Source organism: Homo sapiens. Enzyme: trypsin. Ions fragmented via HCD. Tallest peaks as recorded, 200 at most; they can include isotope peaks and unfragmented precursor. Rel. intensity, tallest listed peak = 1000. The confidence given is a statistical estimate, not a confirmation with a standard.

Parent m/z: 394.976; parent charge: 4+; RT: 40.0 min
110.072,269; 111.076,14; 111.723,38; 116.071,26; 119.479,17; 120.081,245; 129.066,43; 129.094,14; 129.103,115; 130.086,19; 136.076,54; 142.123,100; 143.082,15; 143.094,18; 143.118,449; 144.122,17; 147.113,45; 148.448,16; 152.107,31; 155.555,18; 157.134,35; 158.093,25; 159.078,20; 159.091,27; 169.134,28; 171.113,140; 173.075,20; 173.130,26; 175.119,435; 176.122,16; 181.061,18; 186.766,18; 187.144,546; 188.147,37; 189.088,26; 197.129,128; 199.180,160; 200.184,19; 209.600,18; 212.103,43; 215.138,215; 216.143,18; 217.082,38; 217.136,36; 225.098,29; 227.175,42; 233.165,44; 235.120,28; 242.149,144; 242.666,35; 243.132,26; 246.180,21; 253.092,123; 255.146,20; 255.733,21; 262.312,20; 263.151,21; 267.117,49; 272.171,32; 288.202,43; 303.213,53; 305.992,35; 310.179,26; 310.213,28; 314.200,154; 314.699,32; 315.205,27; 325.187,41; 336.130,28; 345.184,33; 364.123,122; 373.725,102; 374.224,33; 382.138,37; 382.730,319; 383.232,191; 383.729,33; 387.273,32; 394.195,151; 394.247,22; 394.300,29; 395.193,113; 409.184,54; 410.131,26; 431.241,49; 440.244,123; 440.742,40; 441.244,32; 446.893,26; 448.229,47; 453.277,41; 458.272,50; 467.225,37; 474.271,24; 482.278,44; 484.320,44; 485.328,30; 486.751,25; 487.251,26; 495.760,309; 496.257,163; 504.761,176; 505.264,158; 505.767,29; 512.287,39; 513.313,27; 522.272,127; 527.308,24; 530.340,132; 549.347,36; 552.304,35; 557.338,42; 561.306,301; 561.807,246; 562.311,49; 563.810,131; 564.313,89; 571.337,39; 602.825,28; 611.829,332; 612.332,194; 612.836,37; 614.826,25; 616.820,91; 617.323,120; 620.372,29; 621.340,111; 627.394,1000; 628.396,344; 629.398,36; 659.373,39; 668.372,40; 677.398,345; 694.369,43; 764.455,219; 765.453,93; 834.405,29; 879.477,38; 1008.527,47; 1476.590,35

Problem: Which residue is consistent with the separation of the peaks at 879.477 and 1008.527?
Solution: The separation is 129.050, consistent with glutamate (E) at residue mass 129.043.

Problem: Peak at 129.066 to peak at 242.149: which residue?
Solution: Peak-to-peak difference 113.083; matches leucine or isoleucine (L/I), residue mass 113.084.

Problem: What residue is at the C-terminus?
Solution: R, that is, arginine.

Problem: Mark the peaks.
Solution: 110.072 -> immonium H | 111.076 -> immonium H iso1 | 129.066 -> b2 | 143.118 -> internal-GL-CO | 144.122 -> internal-GL-CO iso1 | 158.093 -> y1-NH3 | 171.113 -> internal-GL | 175.119 -> y1 | 176.122 -> y1 iso1 | 187.144 -> internal-LT-CO | 188.147 -> internal-LT-CO iso1 | 197.129 -> internal-LT-H2O | 199.180 -> internal-LL-CO | 200.184 -> internal-LL-CO iso1 | 212.103 -> internal-PN | 215.138 -> internal-LT | 216.143 -> internal-LT iso1 | 225.098 -> internal-DH-CO | 227.175 -> internal-LL | 235.120 -> internal-HP | 242.149 -> b3 | 243.132 -> internal-LE | 253.092 -> internal-DH | 303.213 -> y2 | 314.200 -> y5++ | 314.699 -> y5++ iso1 | 325.187 -> internal-PNI | 364.123 -> internal-EDH-H2O | 382.138 -> internal-EDH | 382.730 -> y6++ | 383.232 -> y6++ iso1 | 431.241 -> y7-H2O++ | 440.244 -> y7++ | 440.742 -> y7++ iso1 | 441.244 -> y7++ iso2 | 495.760 -> y8-H2O++ | 504.761 -> y8++ | 505.264 -> y8++ iso1 | 505.767 -> y8++ iso2 | 513.313 -> y4-NH3 | 530.340 -> y4 | 552.304 -> y9-H2O++ | 561.306 -> y9++ | 561.807 -> y9++ iso1 | 562.311 -> y9++ iso2 | 602.825 -> y10-H2O++ | 611.829 -> y10++ | 612.332 -> y10++ iso1 | 612.836 -> y10++ iso2 | 627.394 -> y5 | 628.396 -> y5 iso1 | 629.398 -> y5 iso2 | 659.373 -> y11-H2O++ | 668.372 -> y11++ | 764.455 -> y6 | 765.453 -> y6 iso1 | 879.477 -> y7 | 1008.527 -> y8

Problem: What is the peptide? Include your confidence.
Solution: AGLLTLEDHPNIKR
Confidence in the match: very high, 99%